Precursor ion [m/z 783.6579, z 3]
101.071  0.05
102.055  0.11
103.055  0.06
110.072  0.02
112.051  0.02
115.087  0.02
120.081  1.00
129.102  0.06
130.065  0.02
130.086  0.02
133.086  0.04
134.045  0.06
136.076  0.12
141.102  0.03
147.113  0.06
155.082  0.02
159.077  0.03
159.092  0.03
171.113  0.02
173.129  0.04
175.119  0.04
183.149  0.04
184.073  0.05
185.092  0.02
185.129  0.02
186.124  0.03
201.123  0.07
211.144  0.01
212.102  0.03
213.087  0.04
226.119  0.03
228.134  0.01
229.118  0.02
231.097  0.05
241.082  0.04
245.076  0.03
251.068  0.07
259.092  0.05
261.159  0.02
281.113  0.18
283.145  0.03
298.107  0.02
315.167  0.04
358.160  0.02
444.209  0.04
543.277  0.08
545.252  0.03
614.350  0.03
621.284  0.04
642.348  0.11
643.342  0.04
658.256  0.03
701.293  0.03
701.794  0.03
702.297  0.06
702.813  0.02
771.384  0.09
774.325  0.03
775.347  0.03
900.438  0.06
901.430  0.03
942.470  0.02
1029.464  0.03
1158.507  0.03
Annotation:
Imm-E	102.06
Imm-F	120.08
y1	134.05
int SL-CO	173.13
b1	186.12
int SL	201.12
int EV	229.12
int EE-CO	231.10
int EE-H2O	241.08
int ED	245.08
int EE	259.09
int LF	261.16
y2	281.11
b2	315.17
int EEV	358.16
b3	444.21
b4	543.28
a5	614.35
b5	642.35
b11++	701.79
b6	771.38
b7	900.44
b8	1029.46
b9	1158.51
Peptide call: (cam)-KEEVVEEEEDEDM(ox)GFSLFD
P(correct): 0.80
Alternatives: KE(cam)EVVEEEEDEDM(ox)GFSLFD, probability 0.05
The doubt is over which residue is modified.

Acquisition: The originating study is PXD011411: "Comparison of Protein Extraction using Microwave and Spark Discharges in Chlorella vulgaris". The sample was taken from Chlorella vulgaris. Sample details: material: whole cells; treatment: spark discharge; extract: pellet; time: directly processed. Protease used: trypsin. Acquisition details: instrument Q Exactive, fragmentation HCD.